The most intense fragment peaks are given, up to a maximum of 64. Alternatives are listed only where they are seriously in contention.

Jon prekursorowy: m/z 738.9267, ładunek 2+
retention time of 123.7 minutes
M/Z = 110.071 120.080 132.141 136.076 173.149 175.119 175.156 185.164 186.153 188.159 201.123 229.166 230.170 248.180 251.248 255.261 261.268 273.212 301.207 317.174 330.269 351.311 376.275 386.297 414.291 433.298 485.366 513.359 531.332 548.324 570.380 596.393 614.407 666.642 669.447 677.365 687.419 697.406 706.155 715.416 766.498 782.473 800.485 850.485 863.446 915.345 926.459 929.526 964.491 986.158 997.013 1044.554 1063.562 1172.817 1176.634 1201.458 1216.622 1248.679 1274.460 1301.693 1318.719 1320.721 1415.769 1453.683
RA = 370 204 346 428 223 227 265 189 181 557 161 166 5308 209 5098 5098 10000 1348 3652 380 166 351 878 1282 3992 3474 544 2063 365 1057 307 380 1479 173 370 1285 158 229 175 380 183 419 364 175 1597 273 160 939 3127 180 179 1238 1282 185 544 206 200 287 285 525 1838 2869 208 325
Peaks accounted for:
376.275	y1 +K[TMT6plex]
433.298	y2 +G
548.324	y3 +D
677.365	y4 +E
863.446	y5 +W
964.491	y6 +T
1063.562	y7 +V
1176.634	y8 +I
301.207	b1 +[TMT6plex]-A
414.291	b2 +I
513.359	b3 +V
614.407	b4 +T
800.485	b5 +W
929.526	b6 +E
1044.554	b7 +D
596.393	b4-H2O
782.473	b5-H2O
273.212	a1
386.297	a2
485.366	a3
201.123	int. VT
230.170	cleaved tag
First choice: [TMT6plex]-AIVTWEDGK[TMT6plex] (high, 99%)
Modifications: a TMT 6/10/11-plex tag on the N-terminus and a TMT 6/10/11-plex tag on K9
Molecular formula: C62[13C]8H111N13[15N]2O19
Theoretical neutral mass: 1475.8390 Da
Intensity explained: 51%
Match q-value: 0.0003
Source protein: Lipocalin/cytosolic fatty-acid binding domain-containing protein (MGAL_10B083849, A0A8B6FCM4)
Measured neutral mass: 1475.839 Da
Residues whose order the peaks leave open: none

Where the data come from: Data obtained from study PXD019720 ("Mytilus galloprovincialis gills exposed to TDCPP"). Sample origin: Mytilus galloprovincialis. Sample details: run type: fraction series; material: gills; mixed conditions: control, solvent control (acetone) and TDCPP 10 µg/L at 7 and 28 days; extract: high pH reversed-phase peptide fraction; fraction: fraction 5. The digest was prepared with trypsin. The mass spectrometer was LTQ Orbitrap Elite.